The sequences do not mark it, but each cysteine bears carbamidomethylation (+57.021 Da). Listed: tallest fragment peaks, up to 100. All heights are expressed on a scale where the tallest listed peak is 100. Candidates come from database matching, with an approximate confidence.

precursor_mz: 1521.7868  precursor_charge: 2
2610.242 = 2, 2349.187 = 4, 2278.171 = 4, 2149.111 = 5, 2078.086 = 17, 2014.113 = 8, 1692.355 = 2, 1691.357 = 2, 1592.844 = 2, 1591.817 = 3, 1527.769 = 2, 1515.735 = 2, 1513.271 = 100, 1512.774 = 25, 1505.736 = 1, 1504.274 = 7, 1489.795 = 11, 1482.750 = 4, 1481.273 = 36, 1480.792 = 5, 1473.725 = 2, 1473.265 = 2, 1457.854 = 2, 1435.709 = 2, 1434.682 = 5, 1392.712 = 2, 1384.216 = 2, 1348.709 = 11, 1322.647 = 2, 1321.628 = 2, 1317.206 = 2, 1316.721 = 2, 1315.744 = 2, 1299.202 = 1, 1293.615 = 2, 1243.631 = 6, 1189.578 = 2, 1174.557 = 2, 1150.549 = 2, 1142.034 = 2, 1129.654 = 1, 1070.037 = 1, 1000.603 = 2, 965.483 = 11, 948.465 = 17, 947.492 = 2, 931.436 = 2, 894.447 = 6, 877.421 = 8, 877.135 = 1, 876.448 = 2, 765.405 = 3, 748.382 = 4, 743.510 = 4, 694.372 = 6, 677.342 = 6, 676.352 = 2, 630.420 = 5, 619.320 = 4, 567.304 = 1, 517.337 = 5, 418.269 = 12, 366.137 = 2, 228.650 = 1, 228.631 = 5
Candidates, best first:
#1 QFAPIHAEAPEFIEM[Oxidation]SVEQEILVTGIK (99%)
Precursor error: +5.6 ppm
Explained intensity: 71%
Fragment matches: 418.269 is y4; 517.337 is y5; 630.420 is y6; 743.510 is y7; 1000.603 is y9; 1129.654 is y10; 1315.744 is y12; 1591.817 is y14; 2078.086 is y18; 2149.111 is y19; 2278.171 is y20; 2349.187 is y21; 1243.631 is y22(2+); 1348.709 is y24(2+); 1384.216 is y25(2+); 694.372 is b6; 765.405 is b7; 894.447 is b8; 965.483 is b9; 1150.549 is b20(2+); 676.352 is b6-H2O; 677.342 is b6-NH3; 748.382 is b7-NH3; 876.448 is b8-H2O; 877.421 is b8-NH3; 948.465 is b9-NH3; 1174.557 is b11-NH3; 1321.628 is b12-NH3; 1434.682 is b13-NH3; 1142.034 is b20-NH3(2+); 1512.774 is precursor-H2O(2+); 1513.271 is precursor-NH3(2+); 619.320 is int PIHAEA

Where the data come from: The material is from Mus musculus. The sample: material: primary hepatocytes; genotype: liver-specific Cluh knockout. Digestion was done with trypsin. Instrument = Q Exactive; fragmentation = HCD.